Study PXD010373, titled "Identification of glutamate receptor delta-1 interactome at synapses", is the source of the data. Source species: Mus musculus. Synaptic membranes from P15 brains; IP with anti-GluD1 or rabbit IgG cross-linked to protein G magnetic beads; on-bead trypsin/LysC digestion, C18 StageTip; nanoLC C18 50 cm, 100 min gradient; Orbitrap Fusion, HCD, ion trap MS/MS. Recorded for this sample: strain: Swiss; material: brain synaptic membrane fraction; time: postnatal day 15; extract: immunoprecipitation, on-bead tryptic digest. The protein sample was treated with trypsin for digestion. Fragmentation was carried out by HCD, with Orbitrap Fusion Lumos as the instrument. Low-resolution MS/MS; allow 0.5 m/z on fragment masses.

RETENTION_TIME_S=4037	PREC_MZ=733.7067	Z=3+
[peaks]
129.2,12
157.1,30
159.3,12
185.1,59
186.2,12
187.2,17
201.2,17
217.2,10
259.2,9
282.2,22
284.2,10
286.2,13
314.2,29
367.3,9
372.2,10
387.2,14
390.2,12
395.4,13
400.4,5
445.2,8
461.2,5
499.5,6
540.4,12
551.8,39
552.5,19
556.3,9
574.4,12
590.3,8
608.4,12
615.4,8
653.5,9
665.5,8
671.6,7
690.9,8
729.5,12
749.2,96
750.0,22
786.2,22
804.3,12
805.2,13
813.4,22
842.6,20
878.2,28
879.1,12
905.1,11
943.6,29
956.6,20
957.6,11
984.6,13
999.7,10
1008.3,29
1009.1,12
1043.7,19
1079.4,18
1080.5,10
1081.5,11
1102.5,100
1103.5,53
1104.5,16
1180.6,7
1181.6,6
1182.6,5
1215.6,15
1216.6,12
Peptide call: LAEMEEPALLPGENIKDMAK
Match confidence: strong, 90%
Modified residues: none
Calculated mass: 2198.0963 Da
Precursor mass error: +0.9 ppm
Explained intensity: 58%
Cleavages seen: 9 of 19
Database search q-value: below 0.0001
Taxon: Mus musculus
Neutral mass: 2198.098 Da
Residues whose order the peaks leave open: P7-L9, P11-E13, N14-K20
Annotated peaks: 129.2 is y1-18 | 157.1 is a2 | 185.1 is b2 | 286.2 is a3 | 314.2 is b3 | 445.2 is b4 | 499.5 is y14^3+ | 540.4 is b10-18^2+ | 551.8 is y10^2+ | 556.3 is b5-18 | 574.4 is b5 or y5-18 | 608.4 is y11^2+ | 690.9 is b13^2+ | 749.2 is y14^2+ | 813.4 is y15^2+ | 878.2 is y16^2+ | 943.6 is y17^2+ | 984.6 is b9 | 1008.3 is y18^2+ | 1043.7 is y19^2+ | 1102.5 is y10 | 1103.5 is y10 13C | 1215.6 is y11 | 1216.6 is y11 13C